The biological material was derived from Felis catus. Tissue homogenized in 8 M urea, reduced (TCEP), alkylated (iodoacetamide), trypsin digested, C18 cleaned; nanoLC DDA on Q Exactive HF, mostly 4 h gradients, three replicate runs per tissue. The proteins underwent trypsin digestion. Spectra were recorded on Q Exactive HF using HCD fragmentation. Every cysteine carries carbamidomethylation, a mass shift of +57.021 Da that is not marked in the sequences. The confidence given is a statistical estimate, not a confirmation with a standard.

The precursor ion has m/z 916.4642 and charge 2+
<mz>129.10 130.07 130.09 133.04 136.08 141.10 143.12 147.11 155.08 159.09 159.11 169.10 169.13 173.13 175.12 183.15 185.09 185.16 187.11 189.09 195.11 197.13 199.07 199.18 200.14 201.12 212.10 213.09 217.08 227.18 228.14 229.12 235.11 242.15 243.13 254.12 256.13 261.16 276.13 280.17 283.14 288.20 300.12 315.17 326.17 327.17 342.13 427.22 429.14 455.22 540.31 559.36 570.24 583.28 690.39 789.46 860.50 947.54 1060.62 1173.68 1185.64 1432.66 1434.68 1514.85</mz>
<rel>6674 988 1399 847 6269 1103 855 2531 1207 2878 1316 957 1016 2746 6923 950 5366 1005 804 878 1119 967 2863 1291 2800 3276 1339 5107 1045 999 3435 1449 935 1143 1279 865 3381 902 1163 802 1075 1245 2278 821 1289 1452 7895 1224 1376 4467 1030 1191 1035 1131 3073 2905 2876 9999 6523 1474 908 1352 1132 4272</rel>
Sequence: DTTPDELLSAVMTAVLR
Confidence: 90%
Calculated monoisotopic mass: 1830.9397 Da
Backbone bonds with an ion: 11 of 16
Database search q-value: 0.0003
Protein match: acetyl-CoA C-acetyltransferase (ACAA1, A0ABI7WP29)
Location: 60-76
Neutral mass: 1830.914 Da
Order not fixed by the main ion series: D1-T2, P4-E6, T13-V15
Annotation: 175.12 is y1; 288.20 is y2; 559.36 is y5; 690.39 is y6; 789.46 is y7; 860.50 is y8; 947.54 is y9; 1060.62 is y10; 1173.68 is y11; 1514.85 is y14; 217.08 is b2; 199.07 is b2-H2O; 300.12 is b3-H2O; 189.09 is a2; 342.13 is internal-PDE; 455.22 is internal-PDEL